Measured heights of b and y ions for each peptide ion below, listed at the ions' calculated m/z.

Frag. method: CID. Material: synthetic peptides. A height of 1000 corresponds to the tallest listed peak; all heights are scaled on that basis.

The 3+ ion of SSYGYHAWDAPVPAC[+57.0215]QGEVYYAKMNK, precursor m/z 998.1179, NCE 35
392.1962 [30] (y3+)
520.2912 [20] (y4+)
569.7331 [10] (b10++)
573.2866 [10] (y9++)
591.3283 [60] (y5+)
601.7974 [20] (y10++)
618.2595 [30] (b11++)
665.8267 [10] (y11++)
667.7936 [30] (b12++)
695.2784 [50] (b6+)
716.3200 [10] (b13++)
745.8420 [70] (y12++)
751.8386 [20] (b14++)
754.3916 [90] (y6+)
766.3155 [110] (b7+)
781.3605 [20] (y13++)
829.8869 [1000] (y14++)
831.8539 [20] (b15++)
879.4211 [20] (y15++)
895.8832 [30] (b16++)
917.4550 [150] (y7+)
924.3939 [40] (b17++)
927.9475 [170] (y16++)
952.3948 [90] (b8+)
963.4661 [360] (y17++)
988.9152 [90] (b18++)
1016.5234 [70] (y8+)
1020.9795 [30] (y18++)
1038.4495 [40] (b19++)
1067.4218 [160] (b9+)
1114.0192 [130] (y19++)
1119.9811 [50] (b20++)
1138.4589 [180] (b10+)
1145.5659 [40] (y9+)
1149.5377 [120] (y20++)
1201.5128 [30] (b21++)
1202.5874 [120] (y10+)
1218.0671 [160] (y21++)
1235.5116 [20] (b11+)
1237.0314 [30] (b22++)
1299.5989 [30] (y22++)
1301.0789 [30] (b23++)
1328.1096 [30] (y23++)
1330.6460 [30] (y11+)
1334.5801 [570] (b12+)
1366.5990 [20] (b24++)
1423.6205 [30] (b25++)
1490.6766 [30] (y12+)
1502.6699 [20] (b14+)
1561.7137 [20] (y13+)
1658.7665 [130] (y14+)

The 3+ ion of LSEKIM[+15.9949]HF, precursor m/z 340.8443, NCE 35
166.0863 [60] (y1+)
201.1234 [60] (b2+)
282.1360 [20] (y4++)
410.7047 [290] (y6++)
428.2233 [100] (b7++)
454.2207 [1000] (y7++)

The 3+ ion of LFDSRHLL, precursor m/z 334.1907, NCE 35
132.1019 [10] (y1+)
245.1860 [30] (y2+)
261.1598 [90] (b2+)
313.1927 [820] (y5++)
370.7061 [500] (y6++)
376.1867 [240] (b3+)
378.6930 [80] (b6++)
435.2350 [110] (b7++)
444.2403 [1000] (y7++)

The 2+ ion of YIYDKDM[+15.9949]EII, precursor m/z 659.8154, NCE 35
245.1860 [45] (y2+)
277.1547 [225] (b2+)
374.2286 [11] (y3+)
382.6966 [22] (y6++)
399.6871 [22] (b6++)
440.2180 [67] (b3+)
473.2048 [11] (b7++)
521.2640 [56] (y4+)
521.7417 [11] (y8++)
537.7261 [202] (b8++)
555.2449 [67] (b4+)
578.2838 [22] (y9++)
594.2681 [1000] (b9++)
636.2909 [112] (y5+)
683.3399 [22] (b5+)
764.3859 [34] (y6+)
798.3668 [34] (b6+)
879.4128 [90] (y7+)
945.4022 [45] (b7+)
1042.4762 [528] (y8+)
1074.4448 [281] (b8+)
1187.5289 [124] (b9+)

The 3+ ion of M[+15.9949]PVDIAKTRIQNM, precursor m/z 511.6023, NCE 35
150.0583 [48] (y1+)
245.0954 [95] (b2+)
264.1013 [95] (y2+)
344.1638 [143] (b3+)
381.7000 [143] (y6++)
392.1598 [48] (y3+)
436.7310 [333] (b8++)
445.7475 [428] (y7++)
459.1908 [333] (b4+)
481.2660 [381] (y8++)
505.2439 [286] (y4+)
537.8080 [428] (y9++)
571.3235 [95] (b10++)
572.2748 [95] (b5+)
595.3215 [286] (y10++)
635.3528 [381] (b11++)
643.3120 [190] (b6+)
644.8557 [381] (y11++)
661.3450 [143] (y5+)
692.3743 [524] (b12++)
693.3821 [1000] (y12++)
762.3927 [143] (y6+)
872.4546 [95] (b8+)

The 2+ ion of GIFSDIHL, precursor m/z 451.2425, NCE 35
171.1128 [220] (b2+)
269.1608 [20] (y2+)
318.1812 [110] (b3+)
366.1898 [470] (y6++)
382.2449 [80] (y3+)
385.6952 [20] (b7++)
405.2133 [50] (b4+)
422.7318 [10] (y7++)
497.2718 [70] (y4+)
520.2402 [50] (b5+)
584.3038 [290] (y5+)
633.3243 [20] (b6+)
731.3723 [1000] (y6+)
770.3832 [40] (b7+)